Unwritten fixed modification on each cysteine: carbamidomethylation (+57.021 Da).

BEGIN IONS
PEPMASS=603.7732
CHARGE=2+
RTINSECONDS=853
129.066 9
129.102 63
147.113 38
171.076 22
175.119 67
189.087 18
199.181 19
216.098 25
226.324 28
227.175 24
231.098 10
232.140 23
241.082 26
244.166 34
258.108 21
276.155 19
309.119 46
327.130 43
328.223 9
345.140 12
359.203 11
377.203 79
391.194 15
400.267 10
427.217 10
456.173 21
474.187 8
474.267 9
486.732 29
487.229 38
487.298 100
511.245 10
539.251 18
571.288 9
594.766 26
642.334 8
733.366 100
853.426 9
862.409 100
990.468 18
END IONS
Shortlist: {"ESQEMDSRPK": 0.99}
Calculated monoisotopic mass: 1205.5347 Da | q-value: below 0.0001 | Protein: Adaptin ear-binding coat-associated protein 1 (Necap1, P69682) | Protein's organism: Rattus norvegicus | Observed mass: 1205.532 Da | Stretches of unproven order: M5-D6
Fragment ions:
* 129.102 = y(1)-H2O
* 147.113 = y(1)
* 189.087 = a(2)
* 216.098 = int SQ
* 244.166 = y(2)
* 258.108 = int QE
* 327.130 = b(3)-H2O
* 345.140 = b(3)
* 400.267 = y(3)
* 456.173 = b(4)-H2O
* 474.187 = b(4)
* 486.732 = y(8)-H2O++
* 487.229 = y(8)-NH3++
* 487.298 = y(4)
* 539.251 = y(9)++
* 594.766 = p-H2O++
* 733.366 = y(6)
* 862.409 = y(7)
* 990.468 = y(8)

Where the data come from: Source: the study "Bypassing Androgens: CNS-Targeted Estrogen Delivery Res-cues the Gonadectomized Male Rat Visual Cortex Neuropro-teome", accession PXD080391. Sample from Rattus norvegicus. Sample conditions: strain: Brown Norway; material: visual cortex. The proteins were cleaved with trypsin. Source instrument: Orbitrap Exploris 480.